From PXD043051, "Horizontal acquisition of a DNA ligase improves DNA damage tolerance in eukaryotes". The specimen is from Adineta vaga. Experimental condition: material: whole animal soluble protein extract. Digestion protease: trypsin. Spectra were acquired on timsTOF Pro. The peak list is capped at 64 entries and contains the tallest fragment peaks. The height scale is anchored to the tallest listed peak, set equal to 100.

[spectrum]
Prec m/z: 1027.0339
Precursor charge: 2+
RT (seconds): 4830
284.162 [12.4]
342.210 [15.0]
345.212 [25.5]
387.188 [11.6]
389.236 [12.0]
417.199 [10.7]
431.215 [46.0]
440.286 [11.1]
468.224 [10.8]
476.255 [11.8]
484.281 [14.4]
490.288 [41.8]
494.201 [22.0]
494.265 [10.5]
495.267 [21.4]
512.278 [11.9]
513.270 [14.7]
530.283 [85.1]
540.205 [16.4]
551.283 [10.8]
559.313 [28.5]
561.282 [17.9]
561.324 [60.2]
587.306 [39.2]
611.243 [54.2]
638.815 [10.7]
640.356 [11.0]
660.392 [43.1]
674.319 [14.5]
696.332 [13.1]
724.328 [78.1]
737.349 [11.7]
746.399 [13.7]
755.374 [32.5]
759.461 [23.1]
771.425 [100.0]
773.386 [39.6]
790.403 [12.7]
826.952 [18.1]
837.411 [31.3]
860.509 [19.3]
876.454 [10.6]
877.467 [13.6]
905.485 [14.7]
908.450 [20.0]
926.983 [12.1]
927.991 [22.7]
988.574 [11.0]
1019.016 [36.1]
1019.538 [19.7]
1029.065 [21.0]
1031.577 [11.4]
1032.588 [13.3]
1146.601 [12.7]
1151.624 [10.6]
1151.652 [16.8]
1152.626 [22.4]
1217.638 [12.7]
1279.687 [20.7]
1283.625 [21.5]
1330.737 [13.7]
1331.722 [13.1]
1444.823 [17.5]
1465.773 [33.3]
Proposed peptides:
- LSTEVGWQYQTVVATLEK with an M+1 precursor, probability 80%
- LSTEVGWQYETVVATLEK, probability 10%
The fragments do not clearly separate these candidates.
Measured neutral mass: 2052.053 Da (M+1 peak)
What each peak is (top candidate):
284.16	b3-18
387.19	internal TEVG
389.24	y3
417.20	internal STEV
431.22	b4
490.29	y4
512.28	b5-18
530.28	b5
561.32	y5
587.31	b6
640.36	y11^2
660.39	y6
755.37	b7-18
759.46	y7
773.39	b7
860.51	y8
988.57	y9
1151.62	y10
1152.63	y10 isotope
1279.69	y11
1465.77	y12
Likely interfering peptide: DATEHAVLADFIPISEPTK (2+), giving y3 345.21, b7 724.33, y7 771.43, b8 837.41, b9 908.45, y9 1031.58, y10 1146.60, y11 1217.64, b12 1283.63